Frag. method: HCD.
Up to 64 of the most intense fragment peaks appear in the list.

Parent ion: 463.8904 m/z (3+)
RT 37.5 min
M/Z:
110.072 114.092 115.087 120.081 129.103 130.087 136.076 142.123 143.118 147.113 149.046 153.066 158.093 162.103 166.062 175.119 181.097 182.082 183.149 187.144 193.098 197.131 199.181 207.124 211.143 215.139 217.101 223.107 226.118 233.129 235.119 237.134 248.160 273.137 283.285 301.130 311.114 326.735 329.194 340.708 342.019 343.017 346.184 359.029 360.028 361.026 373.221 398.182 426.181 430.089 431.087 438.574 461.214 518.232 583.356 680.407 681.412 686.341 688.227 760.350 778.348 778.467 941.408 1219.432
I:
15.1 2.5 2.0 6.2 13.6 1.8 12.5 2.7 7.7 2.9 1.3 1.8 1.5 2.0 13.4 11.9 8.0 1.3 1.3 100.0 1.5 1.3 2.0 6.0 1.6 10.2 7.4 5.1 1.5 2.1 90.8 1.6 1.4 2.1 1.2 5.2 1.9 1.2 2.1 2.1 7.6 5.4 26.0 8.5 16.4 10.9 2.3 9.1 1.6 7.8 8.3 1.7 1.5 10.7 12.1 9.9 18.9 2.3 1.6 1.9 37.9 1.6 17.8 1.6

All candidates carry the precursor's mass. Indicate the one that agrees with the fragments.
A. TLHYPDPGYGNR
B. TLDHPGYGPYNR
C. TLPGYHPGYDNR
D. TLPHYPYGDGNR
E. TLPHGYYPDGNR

TLPHYPYGDGNR, labeled D.

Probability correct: 99%
Peak identities:
a2: 187.144
int(PH): 235.119
y7: 778.348
y3: 346.184
y8: 941.408
imm. H: 110.072
imm. Y: 136.076
y1: 175.119
y5: 518.232
b2: 215.139
int(PHY): 398.182
int(PH-CO): 207.124
int(HY): 301.130
int(HY-CO): 273.137
int(LP): 211.143
y1-NH3: 158.093
y4: 461.214
b2-H2O: 197.131
int(LP-CO): 183.149